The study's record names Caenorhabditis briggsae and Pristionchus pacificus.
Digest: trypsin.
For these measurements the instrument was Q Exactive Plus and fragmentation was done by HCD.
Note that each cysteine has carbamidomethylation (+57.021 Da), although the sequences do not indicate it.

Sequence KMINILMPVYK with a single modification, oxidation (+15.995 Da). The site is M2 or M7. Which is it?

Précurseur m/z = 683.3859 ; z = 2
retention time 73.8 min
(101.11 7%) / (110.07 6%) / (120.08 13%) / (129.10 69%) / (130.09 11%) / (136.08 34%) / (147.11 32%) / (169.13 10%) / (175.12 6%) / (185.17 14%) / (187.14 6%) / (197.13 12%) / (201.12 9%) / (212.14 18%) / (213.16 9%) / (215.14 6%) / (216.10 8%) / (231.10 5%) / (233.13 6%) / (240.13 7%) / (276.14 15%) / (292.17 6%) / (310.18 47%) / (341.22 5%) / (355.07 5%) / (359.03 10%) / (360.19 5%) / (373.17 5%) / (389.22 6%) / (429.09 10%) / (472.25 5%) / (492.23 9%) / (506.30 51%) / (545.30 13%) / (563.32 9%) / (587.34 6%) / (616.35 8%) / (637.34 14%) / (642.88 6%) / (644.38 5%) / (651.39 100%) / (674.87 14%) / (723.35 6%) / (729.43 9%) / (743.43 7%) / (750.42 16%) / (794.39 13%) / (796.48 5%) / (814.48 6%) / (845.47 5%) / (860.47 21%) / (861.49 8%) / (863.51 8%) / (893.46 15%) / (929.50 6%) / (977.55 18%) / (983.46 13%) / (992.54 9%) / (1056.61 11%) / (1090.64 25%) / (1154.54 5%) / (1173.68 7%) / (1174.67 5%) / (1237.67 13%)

For y6+ at 750.42, y8+ at 977.55 and y9+ at 1090.64, M2 gives a match and placement on M7 gives none. KM[Oxidation]INILMPVYK, modified at M2.

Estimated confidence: firm, 99%
Assigned peaks: 101.11 -> a1+ | 129.10 -> y1-H2O+ | 130.09 -> y1-NH3+ | 136.08 -> immonium Y | 147.11 -> y1+ | 169.13 -> int. PV-CO | 197.13 -> int. PV | 212.14 -> b2-CH4SO+ | 276.14 -> b2+ | 292.17 -> y2-H2O+ | 310.18 -> y2+ | 341.22 -> int. INI | 360.19 -> int. PVY | 389.22 -> b3+ | 506.30 -> y4+ | 616.35 -> b5+ | 637.34 -> y5+ | 651.39 -> p-CH4SO++ | 674.87 -> p-NH3++ | 729.43 -> b6+ | 750.42 -> y6+ | 796.48 -> b7-CH4SO+ | 860.47 -> b7+ | 863.51 -> y7+ | 977.55 -> y8+ | 1056.61 -> b9+ | 1090.64 -> y9+ | 1173.68 -> y10-CH4SO+ | 1237.67 -> y10+